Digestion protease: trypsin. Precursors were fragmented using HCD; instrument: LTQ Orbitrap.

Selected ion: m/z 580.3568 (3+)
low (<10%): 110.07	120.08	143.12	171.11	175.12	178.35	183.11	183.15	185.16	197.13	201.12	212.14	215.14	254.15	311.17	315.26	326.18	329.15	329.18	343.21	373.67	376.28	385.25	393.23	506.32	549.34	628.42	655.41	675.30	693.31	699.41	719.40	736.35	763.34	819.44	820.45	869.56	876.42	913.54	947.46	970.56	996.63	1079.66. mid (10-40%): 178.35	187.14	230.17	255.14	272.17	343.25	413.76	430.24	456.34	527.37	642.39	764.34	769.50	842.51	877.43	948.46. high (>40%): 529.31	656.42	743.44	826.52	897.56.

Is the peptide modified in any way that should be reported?
Yes. Present: a TMT 6/10/11-plex tag on the N-terminus.

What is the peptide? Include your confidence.
[TMT6plex]-LLAEIGAVTLVSAPR
Assignment confidence: 0.99

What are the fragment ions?
143.12 internal-IG-CO | 171.11 internal-IG | 175.12 y1 | 183.11 internal-VT-H2O | 187.14 internal-TL-CO | 197.13 internal-TL-H2O | 201.12 internal-VT | 215.14 internal-TL | 230.17 intact tag | 255.14 y2-NH3 | 272.17 y2 | 315.26 a1 | 326.18 y3-NH3 | 329.18 internal-GAVT | 343.21 y3 | 343.25 b1 | 430.24 y4 | 456.34 b2 | 527.37 b3 | 529.31 y5 | 628.42 a4 | 642.39 y6 | 656.42 b4 | 743.44 y7 | 769.50 b5 | 826.52 b6 | 842.51 y8 | 869.56 a7 | 897.56 b7 | 913.54 y9 | 970.56 y10 | 996.63 b8 | 1079.66 b9-H2O

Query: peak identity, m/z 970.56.
The signal at m/z 970.56 corresponds to y10, namely the last 10 residues (GAVTLVSAPR), charge 1+.

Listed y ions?
y1, y2, y3, y4, y5, y6, y7, y8, y9 and y10.

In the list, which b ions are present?
b1, b2, b3, b4, b5, b6, b7 and b8.

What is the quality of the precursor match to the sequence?
The calculated value is m/z 580.3591, and the resulting error is -4.0 ppm.